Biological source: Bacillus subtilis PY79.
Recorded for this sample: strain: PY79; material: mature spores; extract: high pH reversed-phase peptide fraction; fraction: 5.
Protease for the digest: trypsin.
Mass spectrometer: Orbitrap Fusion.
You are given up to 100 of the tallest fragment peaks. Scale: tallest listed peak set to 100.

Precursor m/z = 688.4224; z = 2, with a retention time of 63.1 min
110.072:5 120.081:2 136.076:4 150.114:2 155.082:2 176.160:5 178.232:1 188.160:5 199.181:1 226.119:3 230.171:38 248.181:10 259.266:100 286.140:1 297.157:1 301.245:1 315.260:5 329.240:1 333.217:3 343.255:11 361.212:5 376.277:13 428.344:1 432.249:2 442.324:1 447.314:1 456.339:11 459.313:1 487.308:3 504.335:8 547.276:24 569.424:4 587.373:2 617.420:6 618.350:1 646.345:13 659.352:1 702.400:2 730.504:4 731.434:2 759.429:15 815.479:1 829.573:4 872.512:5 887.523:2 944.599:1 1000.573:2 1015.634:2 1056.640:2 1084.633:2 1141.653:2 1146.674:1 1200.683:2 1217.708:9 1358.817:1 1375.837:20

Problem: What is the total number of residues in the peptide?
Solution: The peptide has 8 residues.

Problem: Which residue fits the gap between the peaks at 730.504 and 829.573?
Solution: The gap is 99.069, which matches valine (V), residue mass 99.068.

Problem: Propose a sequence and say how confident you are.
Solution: (tmt)-MADVLIQK(tmt)
Match confidence: 99%
Alternative assignments: none

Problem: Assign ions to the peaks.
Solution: [(230.171, "tag ion"), (286.140, "int. ADV"), (333.217, "a1"), (361.212, "b1"), (376.277, "y1"), (432.249, "b2"), (487.308, "y2-NH3"), (504.335, "y2"), (547.276, "b3"), (617.420, "y3"), (618.350, "a4"), (646.345, "b4"), (730.504, "y4"), (731.434, "a5"), (759.429, "b5"), (829.573, "y5"), (872.512, "b6"), (944.599, "y6"), (1000.573, "b7"), (1015.634, "y7"), (1375.837, "prec")]

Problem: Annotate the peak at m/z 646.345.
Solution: The peak at m/z 646.345 belongs to b4, i.e. the first 4 residues (MADV), charge 1+.

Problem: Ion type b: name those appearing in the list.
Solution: b1, b2, b3, b4, b5, b6 and b7.